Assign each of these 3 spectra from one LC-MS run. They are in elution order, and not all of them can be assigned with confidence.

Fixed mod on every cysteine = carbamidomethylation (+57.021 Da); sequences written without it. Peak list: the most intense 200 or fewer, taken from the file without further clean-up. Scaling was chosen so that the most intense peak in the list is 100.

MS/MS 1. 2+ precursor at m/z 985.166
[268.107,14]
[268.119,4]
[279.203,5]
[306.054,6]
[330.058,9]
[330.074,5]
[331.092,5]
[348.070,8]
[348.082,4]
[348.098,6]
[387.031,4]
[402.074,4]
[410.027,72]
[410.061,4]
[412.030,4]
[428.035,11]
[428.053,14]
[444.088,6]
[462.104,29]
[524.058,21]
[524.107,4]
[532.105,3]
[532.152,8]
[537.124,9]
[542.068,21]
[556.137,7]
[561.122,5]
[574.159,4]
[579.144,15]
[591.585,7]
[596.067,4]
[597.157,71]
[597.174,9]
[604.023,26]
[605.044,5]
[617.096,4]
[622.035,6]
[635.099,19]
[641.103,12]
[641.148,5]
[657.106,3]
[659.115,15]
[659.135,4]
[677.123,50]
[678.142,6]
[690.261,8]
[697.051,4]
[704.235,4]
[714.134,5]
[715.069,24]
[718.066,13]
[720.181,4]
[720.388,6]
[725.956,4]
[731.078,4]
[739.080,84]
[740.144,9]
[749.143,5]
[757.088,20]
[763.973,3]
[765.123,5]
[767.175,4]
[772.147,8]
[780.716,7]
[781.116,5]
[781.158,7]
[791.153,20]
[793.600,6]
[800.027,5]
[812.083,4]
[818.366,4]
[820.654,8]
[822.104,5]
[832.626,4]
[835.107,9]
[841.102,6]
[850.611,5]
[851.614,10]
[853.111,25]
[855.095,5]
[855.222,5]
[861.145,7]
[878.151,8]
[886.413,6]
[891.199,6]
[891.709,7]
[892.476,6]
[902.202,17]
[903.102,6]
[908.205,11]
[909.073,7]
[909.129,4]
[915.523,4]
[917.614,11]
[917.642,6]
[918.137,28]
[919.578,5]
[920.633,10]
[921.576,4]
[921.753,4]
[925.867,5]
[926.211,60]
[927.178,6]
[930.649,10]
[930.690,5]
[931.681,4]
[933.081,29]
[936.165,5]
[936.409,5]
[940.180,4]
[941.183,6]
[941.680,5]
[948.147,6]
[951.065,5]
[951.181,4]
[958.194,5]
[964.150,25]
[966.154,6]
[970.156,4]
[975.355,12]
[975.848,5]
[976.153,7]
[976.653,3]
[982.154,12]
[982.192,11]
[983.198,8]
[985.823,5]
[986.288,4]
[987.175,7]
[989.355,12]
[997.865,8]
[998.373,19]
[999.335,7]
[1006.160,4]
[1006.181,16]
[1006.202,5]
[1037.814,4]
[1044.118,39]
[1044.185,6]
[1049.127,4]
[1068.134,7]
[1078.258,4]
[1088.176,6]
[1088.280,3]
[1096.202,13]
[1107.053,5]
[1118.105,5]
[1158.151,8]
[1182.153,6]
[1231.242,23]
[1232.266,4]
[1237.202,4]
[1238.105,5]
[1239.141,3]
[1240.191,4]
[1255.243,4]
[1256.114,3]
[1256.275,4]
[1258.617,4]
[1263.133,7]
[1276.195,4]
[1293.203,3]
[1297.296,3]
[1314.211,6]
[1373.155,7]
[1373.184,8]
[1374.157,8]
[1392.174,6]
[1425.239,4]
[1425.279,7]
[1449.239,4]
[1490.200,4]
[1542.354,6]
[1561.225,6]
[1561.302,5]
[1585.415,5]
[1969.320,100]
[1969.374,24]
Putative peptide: not identified

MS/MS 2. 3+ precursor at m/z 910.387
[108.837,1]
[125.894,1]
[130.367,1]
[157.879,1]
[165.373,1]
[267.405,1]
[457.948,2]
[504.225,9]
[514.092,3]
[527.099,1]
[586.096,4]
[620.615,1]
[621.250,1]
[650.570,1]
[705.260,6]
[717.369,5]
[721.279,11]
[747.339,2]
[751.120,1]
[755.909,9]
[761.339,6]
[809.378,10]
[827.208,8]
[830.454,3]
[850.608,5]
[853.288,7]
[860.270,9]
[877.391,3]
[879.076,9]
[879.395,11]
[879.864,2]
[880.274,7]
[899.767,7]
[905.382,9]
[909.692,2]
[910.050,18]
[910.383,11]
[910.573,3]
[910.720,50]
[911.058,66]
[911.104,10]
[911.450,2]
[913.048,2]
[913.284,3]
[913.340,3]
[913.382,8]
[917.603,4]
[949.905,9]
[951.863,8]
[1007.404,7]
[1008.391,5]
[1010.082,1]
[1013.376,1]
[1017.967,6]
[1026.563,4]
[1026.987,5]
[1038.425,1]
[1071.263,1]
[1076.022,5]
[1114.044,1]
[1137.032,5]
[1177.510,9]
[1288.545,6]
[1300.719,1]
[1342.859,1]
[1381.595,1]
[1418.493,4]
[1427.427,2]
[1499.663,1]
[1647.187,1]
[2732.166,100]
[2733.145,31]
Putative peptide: no confident match

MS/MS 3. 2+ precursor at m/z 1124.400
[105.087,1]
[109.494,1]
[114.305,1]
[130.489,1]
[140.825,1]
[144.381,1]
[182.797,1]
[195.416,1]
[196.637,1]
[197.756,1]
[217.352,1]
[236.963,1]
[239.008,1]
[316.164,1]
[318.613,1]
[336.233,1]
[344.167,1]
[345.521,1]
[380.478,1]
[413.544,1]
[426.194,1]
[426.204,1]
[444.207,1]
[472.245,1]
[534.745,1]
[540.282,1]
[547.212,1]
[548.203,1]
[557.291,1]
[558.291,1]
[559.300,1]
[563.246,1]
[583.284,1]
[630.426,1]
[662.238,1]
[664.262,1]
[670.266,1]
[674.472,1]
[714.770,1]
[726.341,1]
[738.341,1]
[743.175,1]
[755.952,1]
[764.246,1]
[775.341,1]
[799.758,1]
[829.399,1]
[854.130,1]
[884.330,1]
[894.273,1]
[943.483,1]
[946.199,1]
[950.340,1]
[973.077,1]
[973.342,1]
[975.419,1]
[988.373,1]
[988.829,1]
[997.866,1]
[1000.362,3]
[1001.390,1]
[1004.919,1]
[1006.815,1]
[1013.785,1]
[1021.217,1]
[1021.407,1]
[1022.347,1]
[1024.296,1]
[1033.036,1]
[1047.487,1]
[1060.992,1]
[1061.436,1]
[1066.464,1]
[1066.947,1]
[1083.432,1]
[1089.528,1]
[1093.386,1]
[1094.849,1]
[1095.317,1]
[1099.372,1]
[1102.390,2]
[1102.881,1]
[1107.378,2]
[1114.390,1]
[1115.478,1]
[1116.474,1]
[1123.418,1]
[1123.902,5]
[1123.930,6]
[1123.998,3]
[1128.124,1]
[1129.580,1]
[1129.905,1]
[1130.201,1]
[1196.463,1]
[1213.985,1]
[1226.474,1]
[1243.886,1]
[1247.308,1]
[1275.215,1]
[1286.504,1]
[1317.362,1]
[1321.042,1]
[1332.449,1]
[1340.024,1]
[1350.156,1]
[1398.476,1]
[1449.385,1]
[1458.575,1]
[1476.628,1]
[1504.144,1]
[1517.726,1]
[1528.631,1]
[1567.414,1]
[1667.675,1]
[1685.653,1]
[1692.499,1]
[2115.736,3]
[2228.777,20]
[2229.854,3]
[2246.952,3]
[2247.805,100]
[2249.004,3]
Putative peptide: not identified

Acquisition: This sample is of Homo sapiens origin. Conditions of this sample: strain: HEK293T; material: cell lysate; extract: TiO2 phosphopeptide enrichment; genotype: GFP only (control). Proteolysis: trypsin.